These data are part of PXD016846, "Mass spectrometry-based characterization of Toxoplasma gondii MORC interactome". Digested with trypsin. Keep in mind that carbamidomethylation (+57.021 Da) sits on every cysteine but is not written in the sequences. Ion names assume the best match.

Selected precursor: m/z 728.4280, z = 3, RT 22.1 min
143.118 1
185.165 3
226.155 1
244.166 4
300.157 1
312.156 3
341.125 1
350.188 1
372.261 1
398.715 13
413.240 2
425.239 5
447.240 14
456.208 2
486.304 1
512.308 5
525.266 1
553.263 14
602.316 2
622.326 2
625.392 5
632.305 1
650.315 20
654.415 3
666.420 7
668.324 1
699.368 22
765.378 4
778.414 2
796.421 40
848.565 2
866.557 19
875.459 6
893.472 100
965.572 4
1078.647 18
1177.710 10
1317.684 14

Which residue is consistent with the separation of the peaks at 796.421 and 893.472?
Observed 97.051, residue mass 97.053, matched to proline (P).

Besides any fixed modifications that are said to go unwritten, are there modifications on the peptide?
None to report.

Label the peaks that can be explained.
{"a2": 185.165, "y2-H2O": 226.155, "y2": 244.166, "internal VEA": 300.157, "internal PDV": 312.156, "y7++": 350.188, "y8++": 398.715, "internal VEAL": 413.240, "internal LPDV": 425.239, "y9++": 447.240, "internal PSAAE": 456.208, "b5": 512.308, "internal PPSAAE": 553.263, "y6": 602.316, "b6": 625.392, "y7": 699.368, "y8-H2O": 778.414, "y8": 796.421, "b8-H2O": 848.565, "y9-H2O": 875.459, "y9": 893.472, "b10": 1078.647, "b11": 1177.710}

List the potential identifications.
LVVEALKLPDVLPPPSAAEPK, probability 0.99

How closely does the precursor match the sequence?
Using the theoretical m/z of 728.4277, one obtains an error of +0.4 ppm.

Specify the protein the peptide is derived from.
Uncharacterized protein (BN1205_031080, B9QN82, Toxoplasma gondii), residues 448 to 468.

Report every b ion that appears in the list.
b5, b6, b10 and b11.